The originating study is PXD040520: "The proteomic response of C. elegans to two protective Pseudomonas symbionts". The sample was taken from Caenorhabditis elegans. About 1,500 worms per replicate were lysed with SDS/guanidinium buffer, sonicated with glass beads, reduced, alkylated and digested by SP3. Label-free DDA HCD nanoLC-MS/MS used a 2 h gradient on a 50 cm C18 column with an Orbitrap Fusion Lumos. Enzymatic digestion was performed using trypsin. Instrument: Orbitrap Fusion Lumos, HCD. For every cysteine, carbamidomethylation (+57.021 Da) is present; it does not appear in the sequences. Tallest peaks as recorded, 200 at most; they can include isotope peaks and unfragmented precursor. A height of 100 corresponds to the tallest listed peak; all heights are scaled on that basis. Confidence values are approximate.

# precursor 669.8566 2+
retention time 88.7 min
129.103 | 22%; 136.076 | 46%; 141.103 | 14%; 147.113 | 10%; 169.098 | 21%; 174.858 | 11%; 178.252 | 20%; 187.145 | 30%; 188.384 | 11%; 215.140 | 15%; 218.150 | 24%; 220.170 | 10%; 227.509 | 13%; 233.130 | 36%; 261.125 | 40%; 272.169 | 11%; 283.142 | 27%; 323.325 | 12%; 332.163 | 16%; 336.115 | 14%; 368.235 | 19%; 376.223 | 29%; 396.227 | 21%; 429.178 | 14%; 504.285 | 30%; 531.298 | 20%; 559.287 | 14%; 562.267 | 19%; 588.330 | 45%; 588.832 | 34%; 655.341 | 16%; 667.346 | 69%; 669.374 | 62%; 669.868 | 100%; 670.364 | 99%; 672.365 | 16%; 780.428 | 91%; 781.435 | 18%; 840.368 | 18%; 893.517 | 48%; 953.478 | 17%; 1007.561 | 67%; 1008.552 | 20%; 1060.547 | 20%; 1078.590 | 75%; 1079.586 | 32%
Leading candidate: YPANIIYQSAAK (99%)
Mods: none; Formula: C62H95N15O18; Monoisotopic mass: 1337.6980 Da; Precursor mass error: +0.5 ppm; Bond coverage: 10 of 11; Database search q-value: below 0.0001; Organism: Caenorhabditis elegans; Order taken from the database: S9-A10
Annotated peaks:
y1-18 129.103
imm Y 136.076
int PA-28 141.103
y1 147.113
int PA 169.098
y2 218.150
a2 233.130
b2 261.125
int PAN 283.142
b3 332.163
y4 376.223
int PANI 396.227
b4-17 429.178
y5 504.285
y10-17(2+) 531.298
b5 559.287
y11(2+) 588.330
y11(2+)+i 588.832
b6-17 655.341
y6 667.346
b6 672.365
y7 780.428
y7+i 781.435
y8 893.517
y9 1007.561
y10 1078.590
y10+i 1079.586